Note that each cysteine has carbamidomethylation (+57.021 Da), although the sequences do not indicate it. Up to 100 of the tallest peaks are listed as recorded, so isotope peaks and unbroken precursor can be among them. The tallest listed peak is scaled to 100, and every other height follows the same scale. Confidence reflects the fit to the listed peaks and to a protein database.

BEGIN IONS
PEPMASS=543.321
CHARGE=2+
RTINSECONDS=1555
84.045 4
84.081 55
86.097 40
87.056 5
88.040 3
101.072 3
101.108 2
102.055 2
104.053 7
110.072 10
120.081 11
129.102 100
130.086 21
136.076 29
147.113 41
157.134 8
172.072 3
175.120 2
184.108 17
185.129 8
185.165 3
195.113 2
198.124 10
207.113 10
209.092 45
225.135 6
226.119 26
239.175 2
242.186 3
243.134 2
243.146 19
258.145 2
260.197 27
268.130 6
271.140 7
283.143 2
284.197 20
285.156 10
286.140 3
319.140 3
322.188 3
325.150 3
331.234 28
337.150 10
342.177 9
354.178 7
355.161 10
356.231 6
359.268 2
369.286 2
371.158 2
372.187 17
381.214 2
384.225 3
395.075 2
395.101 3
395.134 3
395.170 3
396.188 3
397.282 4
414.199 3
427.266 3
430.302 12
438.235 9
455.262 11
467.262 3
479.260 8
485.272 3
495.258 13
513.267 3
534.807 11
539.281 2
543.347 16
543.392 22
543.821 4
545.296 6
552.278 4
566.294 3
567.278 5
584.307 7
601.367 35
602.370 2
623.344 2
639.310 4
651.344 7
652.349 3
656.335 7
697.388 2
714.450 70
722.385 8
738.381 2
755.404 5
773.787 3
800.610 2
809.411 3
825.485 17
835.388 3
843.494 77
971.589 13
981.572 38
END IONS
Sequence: NKELGNVALK
Chance of being right: 99%
Elemental formula: C47H84N14O15 | Share of listed intensity explained: 65% | Cleavages seen: 8 of 9 | Precursor neutral mass: 1084.627 Da | Residues whose order the peaks leave open: G5-N6
Peak annotations:
  129.102 y1-H2O+
  843.494 y8+
  714.450 y7+
  84.081 immonium K-NH3
  147.113 y1+
  86.097 immonium L/I
  601.367 y6+
  331.234 y3+
  260.197 y2+
  226.119 b2-NH3+
  130.086 y1-NH3+
  284.197 internal-VAL
  243.146 b2+
  372.187 b3+
  825.485 y8-H2O+
  971.589 y9+
  430.302 y4+
  534.807 p-NH3++
  355.161 b3-NH3+
  285.156 internal-LGN
  342.177 internal-GNVA
  185.129 internal-AL
  157.134 internal-AL-CO
  271.140 internal-GNV
  656.335 b6+
  354.178 b3-H2O+
  225.135 b2-H2O+
  87.056 a1+
  755.404 b7+
  84.045 immonium E-H2O
  639.310 b6-NH3+
  414.199 internal-ELGN
  485.272 b4+
  809.411 b8-NH3+
  242.186 y2-H2O+
  384.225 internal-LGNV
  172.072 internal-GN
  467.262 b4-H2O+
  602.370 y6+ iso1
  738.381 b7-NH3+
  101.108 immonium K
  243.134 internal-EL
  102.055 immonium E
  258.145 internal-KE

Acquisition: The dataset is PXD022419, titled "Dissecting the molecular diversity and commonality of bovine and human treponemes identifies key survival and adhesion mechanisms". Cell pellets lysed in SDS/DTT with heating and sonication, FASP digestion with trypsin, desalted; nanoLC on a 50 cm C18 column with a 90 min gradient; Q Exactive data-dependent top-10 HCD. Experimental condition: organism: Treponema phagedenis; material: cell pellet. Proteolytic enzyme: trypsin. Tandem mass spectra were obtained on Q Exactive.